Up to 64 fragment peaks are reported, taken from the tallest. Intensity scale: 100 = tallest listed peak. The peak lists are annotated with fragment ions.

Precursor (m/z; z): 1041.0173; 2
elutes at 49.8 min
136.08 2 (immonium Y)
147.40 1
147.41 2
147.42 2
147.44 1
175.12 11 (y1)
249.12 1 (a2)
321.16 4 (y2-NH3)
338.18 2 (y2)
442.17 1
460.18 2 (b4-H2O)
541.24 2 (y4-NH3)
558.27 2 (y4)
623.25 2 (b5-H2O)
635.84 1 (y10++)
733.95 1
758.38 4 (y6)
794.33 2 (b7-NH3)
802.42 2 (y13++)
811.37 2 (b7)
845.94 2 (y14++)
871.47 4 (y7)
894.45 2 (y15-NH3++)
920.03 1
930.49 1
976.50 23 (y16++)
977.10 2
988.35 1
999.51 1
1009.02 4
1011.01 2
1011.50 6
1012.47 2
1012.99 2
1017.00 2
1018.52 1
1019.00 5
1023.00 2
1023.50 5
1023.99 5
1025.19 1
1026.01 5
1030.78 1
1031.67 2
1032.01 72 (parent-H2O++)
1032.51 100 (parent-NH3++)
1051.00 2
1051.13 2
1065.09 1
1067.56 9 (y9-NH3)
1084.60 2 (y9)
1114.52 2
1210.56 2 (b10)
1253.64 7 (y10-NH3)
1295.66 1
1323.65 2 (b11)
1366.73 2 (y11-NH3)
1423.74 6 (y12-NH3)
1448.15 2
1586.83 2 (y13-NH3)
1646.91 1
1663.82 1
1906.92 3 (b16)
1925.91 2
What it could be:
#1 EFNSYGLWGRLSLGYYR (99%)
Precursor mass error: +1.6 ppm | Cleavages seen: 10 of 16

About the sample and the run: Sample details: run type: standard. Fragmentation was carried out by HCD. Material: synthetic peptides.